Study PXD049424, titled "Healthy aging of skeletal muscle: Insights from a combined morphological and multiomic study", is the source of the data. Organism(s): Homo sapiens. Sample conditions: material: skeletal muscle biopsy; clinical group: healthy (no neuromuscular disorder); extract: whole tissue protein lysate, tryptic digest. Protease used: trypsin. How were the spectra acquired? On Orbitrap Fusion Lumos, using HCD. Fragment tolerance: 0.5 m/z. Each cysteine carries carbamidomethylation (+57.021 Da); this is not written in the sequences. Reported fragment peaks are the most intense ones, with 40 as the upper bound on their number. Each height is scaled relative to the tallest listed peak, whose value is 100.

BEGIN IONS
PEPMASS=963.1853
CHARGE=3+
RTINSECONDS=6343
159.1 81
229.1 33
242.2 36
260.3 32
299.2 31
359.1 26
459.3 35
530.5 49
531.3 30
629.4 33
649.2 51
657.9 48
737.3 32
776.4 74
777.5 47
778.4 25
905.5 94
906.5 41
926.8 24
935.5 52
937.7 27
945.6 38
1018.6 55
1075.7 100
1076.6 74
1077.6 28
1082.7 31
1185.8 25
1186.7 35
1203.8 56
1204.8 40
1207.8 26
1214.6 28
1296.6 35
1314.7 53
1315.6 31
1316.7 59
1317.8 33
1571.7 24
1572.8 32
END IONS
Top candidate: EVLVSHLASYNTWALQGIEFVAAQLK
How sure: 0.98
Theoretical neutral mass: 2886.5280 Da; Source protein: ATP synthase mitochondrial F1 complex assembly factor 2 (ATPAF2, Q8N5M1); Species: Homo sapiens
Peak identities:
260.3,y2
459.3,y4
530.5,y5
629.4,y6
776.4,y7
905.5,y8
1018.6,y9
1075.7,y10
1203.8,y11
1316.7,y12
229.1,b2
657.9,b12++
1571.7,b14
935.5,b17++
242.2,y2-H2O
1185.8,y11-H2O
1186.7,y11-NH3
926.8,b17-H2O++
1314.7,b12 or b24++
159.1,Imm-W
777.5,y7 13C
906.5,y8 13C
1076.6,y10 13C
1204.8,y11 13C
1317.8,y12 13C